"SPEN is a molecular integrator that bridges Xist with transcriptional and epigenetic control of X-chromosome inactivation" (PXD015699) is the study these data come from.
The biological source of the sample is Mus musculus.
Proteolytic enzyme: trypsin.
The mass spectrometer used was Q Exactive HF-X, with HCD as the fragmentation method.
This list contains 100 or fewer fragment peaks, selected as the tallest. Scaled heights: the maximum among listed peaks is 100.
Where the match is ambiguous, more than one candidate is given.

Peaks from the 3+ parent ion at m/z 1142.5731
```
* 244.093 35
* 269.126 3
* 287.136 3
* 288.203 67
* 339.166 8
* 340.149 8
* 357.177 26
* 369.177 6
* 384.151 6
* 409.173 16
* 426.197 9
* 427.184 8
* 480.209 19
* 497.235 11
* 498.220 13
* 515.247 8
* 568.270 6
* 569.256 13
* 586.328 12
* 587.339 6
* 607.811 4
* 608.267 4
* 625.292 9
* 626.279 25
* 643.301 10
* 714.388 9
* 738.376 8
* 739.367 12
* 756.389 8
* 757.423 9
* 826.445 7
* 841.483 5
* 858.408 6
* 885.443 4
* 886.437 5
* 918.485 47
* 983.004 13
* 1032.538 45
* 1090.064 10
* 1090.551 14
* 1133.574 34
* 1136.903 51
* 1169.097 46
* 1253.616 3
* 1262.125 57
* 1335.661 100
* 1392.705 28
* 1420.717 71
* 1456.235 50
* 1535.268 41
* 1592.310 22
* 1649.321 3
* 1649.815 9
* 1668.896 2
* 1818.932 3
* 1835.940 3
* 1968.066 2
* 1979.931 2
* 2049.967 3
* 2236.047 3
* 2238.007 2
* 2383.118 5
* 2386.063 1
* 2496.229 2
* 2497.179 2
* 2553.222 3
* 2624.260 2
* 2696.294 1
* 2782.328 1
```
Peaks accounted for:
288.203 y2+
607.811 y11++
826.445 y15++
918.485 y17++
983.004 y18++
1032.538 y19++
1090.064 y20++
1133.574 y21++
1169.097 y22++
1262.125 y23++
1335.661 y24++
1420.717 y26++
1456.235 y27++
1535.268 y29++
1649.321 y31++
244.093 b2+
357.177 b3+
515.247 b5+
643.301 b7+
756.389 b8+
1818.932 y17-NH3+
1253.616 y23-NH3++
339.166 b3-H2O+
340.149 b3-NH3+
426.197 b4-H2O+
427.184 b4-NH3+
497.235 b5-H2O+
498.220 b5-NH3+
568.270 b6-H2O+
569.256 b6-NH3+
625.292 b7-H2O+
626.279 b7-NH3+
738.376 b8-H2O+
739.367 b8-NH3+
885.443 b9-H2O+
886.437 b9-NH3+
1136.903 precursor-NH3+++
287.136 int SAAG
1649.815 y31++ isotope
Peptide: QDLSAAGIFWASDVEPSPLNLSSGPEPTRDIR [99%]
Modified residues: none
Formula: C150H233N41O51
Theoretical neutral mass: 3424.6899 Da
Precursor error: +2.2 ppm
Explained intensity: 82%
Cleavages seen: 17 of 31
Protein: Widely-interspaced zinc finger motifs (Wiz, F6ZBR8)
Protein positions: 421-452
Order not fixed by the main ion series: S4-A5, P16-S17, P18-L21, S22-D30, I31-R32